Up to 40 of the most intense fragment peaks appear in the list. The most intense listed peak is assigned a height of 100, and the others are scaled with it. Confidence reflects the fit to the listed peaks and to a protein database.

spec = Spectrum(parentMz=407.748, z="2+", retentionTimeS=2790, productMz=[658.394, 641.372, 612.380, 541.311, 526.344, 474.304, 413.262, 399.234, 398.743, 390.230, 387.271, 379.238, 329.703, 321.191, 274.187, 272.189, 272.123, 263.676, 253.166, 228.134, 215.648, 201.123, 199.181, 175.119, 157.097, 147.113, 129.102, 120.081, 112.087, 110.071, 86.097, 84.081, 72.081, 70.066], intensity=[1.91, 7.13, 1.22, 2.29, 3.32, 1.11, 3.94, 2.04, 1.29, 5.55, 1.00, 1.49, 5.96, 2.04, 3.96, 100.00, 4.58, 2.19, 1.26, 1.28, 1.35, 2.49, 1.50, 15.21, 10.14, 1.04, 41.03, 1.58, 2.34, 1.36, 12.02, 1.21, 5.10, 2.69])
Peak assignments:
* 175.119 = y1
* 274.187 = y2
* 272.189 = y4++
* 658.394 = y5
* 329.703 = y5++
* 379.238 = y6++
* 157.097 = b2
* 272.123 = b3
* 541.311 = b5
* 413.262 = y3-NH3
* 526.344 = y4-NH3
* 263.676 = y4-NH3++
* 641.372 = y5-NH3
* 321.191 = y5-NH3++
* 129.102 = a2
* 398.743 = p-H2O++
* 399.234 = p-NH3++
* 72.081 = immonium V
* 86.097 = immonium L/I
* 112.087 = immonium R-NH3
Putative peptide: GVDIRVR
Match probability: 0.98
Molecular formula: C34H63N13O10 | Calculated monoisotopic mass: 813.4821 Da | Share of listed intensity explained: 90% | Cleavages seen: 5 of 6 | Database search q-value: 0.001 | Protein: Small ribosomal subunit protein uS9 (Rps16, P14131) | Organism: Mus musculus | Observed mass: 813.481 Da | Cleavage: one end was not made by the enzyme | Order not shown by the fragments: I4-R5

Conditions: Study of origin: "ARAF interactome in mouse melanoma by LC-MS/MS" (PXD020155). The sample analysed here came from Mus musculus. Sample details: strain: NRAS-mutated mouse melanoma cells; material: cultured melanoma cells; medium: HAM F-12 with 10% fetal bovine serum; extract: anti-ARAF immunoprecipitation, on-bead tryptic digest. Proteins were cut into peptides with trypsin. The spectra come from Q Exactive HF-X, and fragmentation was by HCD.